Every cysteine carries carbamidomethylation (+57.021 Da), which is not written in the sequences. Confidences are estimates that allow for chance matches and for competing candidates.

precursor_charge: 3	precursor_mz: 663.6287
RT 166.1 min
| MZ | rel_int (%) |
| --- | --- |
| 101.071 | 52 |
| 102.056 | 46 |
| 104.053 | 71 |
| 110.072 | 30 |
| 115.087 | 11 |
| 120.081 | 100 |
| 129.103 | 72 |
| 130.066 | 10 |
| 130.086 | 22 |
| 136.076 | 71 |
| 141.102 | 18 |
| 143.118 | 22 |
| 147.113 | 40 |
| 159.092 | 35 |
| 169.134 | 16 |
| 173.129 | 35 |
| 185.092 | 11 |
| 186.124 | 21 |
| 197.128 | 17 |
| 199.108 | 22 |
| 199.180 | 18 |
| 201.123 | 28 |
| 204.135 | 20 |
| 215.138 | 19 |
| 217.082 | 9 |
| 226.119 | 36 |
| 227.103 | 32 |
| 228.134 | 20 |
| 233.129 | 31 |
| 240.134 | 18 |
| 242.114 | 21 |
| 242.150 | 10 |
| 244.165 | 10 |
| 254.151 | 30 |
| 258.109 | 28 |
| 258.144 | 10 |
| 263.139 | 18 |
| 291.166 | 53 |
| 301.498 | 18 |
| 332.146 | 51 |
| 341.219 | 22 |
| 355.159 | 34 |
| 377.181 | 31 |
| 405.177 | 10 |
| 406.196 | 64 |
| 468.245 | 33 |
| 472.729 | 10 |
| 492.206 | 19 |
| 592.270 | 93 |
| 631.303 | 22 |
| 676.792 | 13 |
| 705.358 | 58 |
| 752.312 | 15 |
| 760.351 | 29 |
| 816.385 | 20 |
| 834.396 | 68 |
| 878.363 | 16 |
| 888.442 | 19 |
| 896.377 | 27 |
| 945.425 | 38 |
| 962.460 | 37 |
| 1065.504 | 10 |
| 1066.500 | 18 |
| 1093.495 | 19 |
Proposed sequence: SGPYSFQEMQELWDSGK
Confidence: secure, 99%
Other possibilities: none close
Mods: none
Elemental formula: C88H125N21O30S
Intensity explained: 60%
Bond coverage: 12 of 16
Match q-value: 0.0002
Protein match: DnaJ heat shock protein family (Hsp40) member C13 (DNAJC13, A0A8V0ZEQ5)
Neutral mass: 1987.864 Da
Residues the ladder does not order: S1-P3, F6-E8
Fragment assignments: 147.113 [y1] | 204.135 [y2] | 291.166 [y3] | 406.196 [y4] | 592.270 [y5] | 705.358 [y6] | 834.396 [y7] | 962.460 [y8] | 1093.495 [y9] | 242.114 [b3] | 405.177 [b4] | 492.206 [b5] | 896.377 [b8] | 129.103 [y1-H2O] | 130.086 [y1-NH3] | 186.124 [y2-H2O] | 816.385 [y7-H2O] | 945.425 [y8-NH3] | 472.729 [y8-H2O 2+] | 878.363 [b8-H2O] | 377.181 [a4] | 258.109 [int(QE)] | 101.071 [Imm-Q] | 102.056 [Imm-E] | 104.053 [Imm-M] | 120.081 [Imm-F] | 136.076 [Imm-Y] | 159.092 [Imm-W]

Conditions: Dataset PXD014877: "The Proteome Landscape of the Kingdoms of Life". Sample details: organism: Gallus gallus; fraction: high-pH fraction 7. Digestion enzyme: trypsin. MS instrument: Q Exactive | fragmentation: HCD.